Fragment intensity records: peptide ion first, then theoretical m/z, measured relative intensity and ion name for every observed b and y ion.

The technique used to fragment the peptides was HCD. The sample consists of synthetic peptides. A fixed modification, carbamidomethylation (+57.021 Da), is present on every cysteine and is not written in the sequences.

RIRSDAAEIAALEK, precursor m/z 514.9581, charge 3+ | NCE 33
147.1128;22 <y1>
276.1554;11 <y2>
314.6799;27 <b5^2>
350.1985;1 <b6^2>
385.7170;2 <b7^2>
389.2395;5 <y3>
450.2383;20 <b8^2>
460.2766;3 <y4>
506.7803;19 <b9^2>
531.3137;4 <y5>
542.2989;58 <b10^2>
577.8174;100 <b11^2>
628.3525;1 <b5>
634.3595;32 <b12^2>
644.3978;2 <y6>
698.8808;30 <b13^2>
699.3896;18 <b6>
915.5146;3 <y9>
1154.6277;1 <b11>

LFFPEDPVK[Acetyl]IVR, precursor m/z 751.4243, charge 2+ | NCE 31
175.1190;9 <y1>
261.1598;54 <b2>
274.1874;2 <y2>
377.2527;5 <y6^2>
387.2714;3 <y3>
408.2282;3 <b3>
434.7662;1 <y7^2>
547.8138;86 <y9^2>
557.3770;5 <y4>
621.3481;38 <y10^2>
753.4981;64 <y6>
868.5251;28 <y7>
997.5677;17 <y8>
1094.6205;100 <y9>
1241.6888;13 <y10>

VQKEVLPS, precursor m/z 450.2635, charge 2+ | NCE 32
203.1026;100 <y2>
228.1343;9 <b2>
316.1867;4 <y3>
336.7000;1 <y6^2>
356.2292;2 <b3>
485.2718;10 <b4>
584.3402;10 <b5>
672.3926;6 <y6>
697.4243;10 <b6>
800.4512;1 <y7>

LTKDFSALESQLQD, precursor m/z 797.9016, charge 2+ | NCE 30
134.0448;23 <y1>
215.1390;12 <b2>
262.1034;100 <y2>
375.1874;37 <y3>
458.2609;9 <b4>
503.2662;19 <b9^2>
590.2780;14 <y5>
605.3293;21 <b5>
692.3614;25 <b6>
731.3828;16 <b13^2>
763.3985;39 <b7>
876.4825;33 <b8>
1005.5251;28 <b9>
1092.5571;14 <b10>
1220.6157;30 <b11>

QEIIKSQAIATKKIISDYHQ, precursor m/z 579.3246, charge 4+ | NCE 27
147.0764;100 <y1>
258.1085;12 <b2>
284.1353;6 <y2>
435.2383;6 <y11^3>
447.1987;18 <y3>
472.9330;6 <y12^3>
484.2766;6 <b4>
502.2640;6 <y8^2>
566.3115;12 <y9^2>
568.3090;9 <y15^3>
611.0073;27 <y16^3>
616.8353;12 <y10^2>
648.7020;24 <y17^3>
649.2576;15 <y5>
652.3539;48 <y11^2>
686.3966;33 <y18^3>
699.4036;6 <b6>
708.8959;12 <y12^2>
723.4073;15 <b19^3>
729.4108;12 <y19^3>
744.4145;12 <y13^2>
762.3417;18 <y6>
851.9598;6 <y15^2>
875.4258;12 <y7>

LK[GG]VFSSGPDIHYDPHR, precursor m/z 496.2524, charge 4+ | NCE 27
137.0817;2 <y3^3>
175.1190;14 <y1>
205.1190;34 <y3^2>
301.6867;2 <b4^2>
312.1779;7 <y2>
344.1641;3 <y5^2>
345.2027;5 <b5^2>
356.2292;17 <b2>
383.8527;39 <y9^3>
402.8599;14 <y10^3>
409.2306;100 <y3>
412.6935;20 <y6^2>
431.8705;4 <y11^3>
455.2976;26 <b3>
460.8812;2 <y12^3>
469.2356;33 <y7^2>
524.2576;13 <y4>
525.2597;3 <b13^3>
526.7490;16 <y8^2>
575.2755;79 <y9^2>
602.3660;23 <b4>
603.7861;75 <y10^2>
623.6395;5 <y15^3>
647.3022;67 <y11^2>
687.3209;33 <y5>
689.3981;12 <b5>
690.8182;46 <y12^2>
764.3524;9 <y13^2>
776.4301;3 <b6>
787.3859;3 <b13^2>
824.3798;21 <y6>
833.4516;4 <b7>
1052.4908;2 <y8>

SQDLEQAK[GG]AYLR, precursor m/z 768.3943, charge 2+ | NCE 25
175.1190;28 <y1>
216.0979;38 <b2>
288.2030;15 <y2>
331.1248;72 <b3>
444.2089;16 <b4>
451.2664;26 <y3>
522.3035;62 <y4>
573.2515;24 <b5>
603.3355;10 <y9^2>
660.8489;45 <y10^2>
764.4413;55 <y5>
772.3472;16 <b7>
835.4785;72 <y6>
963.5370;84 <y7>
1014.4850;25 <b8>
1085.5222;18 <b9>
1092.5796;100 <y8>
1205.6637;24 <y9>
1320.6907;62 <y10>
1361.6696;14 <b11>

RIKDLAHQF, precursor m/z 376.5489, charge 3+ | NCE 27
166.0863;25 <y1>
199.6473;2 <b3^2>
257.1608;36 <b4^2>
270.1924;18 <b2>
294.1448;9 <y2>
308.1661;3 <y5^2>
313.7029;9 <b5^2>
398.2874;21 <b3>
417.7509;100 <b7^2>
429.7271;1 <y7^2>
431.2037;10 <y3>
481.7802;29 <b8^2>
502.2408;18 <y4>
513.3143;24 <b4>
615.3250;7 <y5>
626.3984;2 <b5>
697.4355;11 <b6>
730.3519;7 <y6>
834.4944;3 <b7>

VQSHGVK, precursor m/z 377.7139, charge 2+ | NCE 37
147.1128;81 <y1>
220.6344;3 <y4^2>
226.6162;2 <b4^2>
228.1343;18 <b2>
246.1812;12 <y2>
303.2027;100 <y3>
440.2616;56 <y4>
509.2467;24 <b5>
527.2936;67 <y5>
655.3522;23 <y6>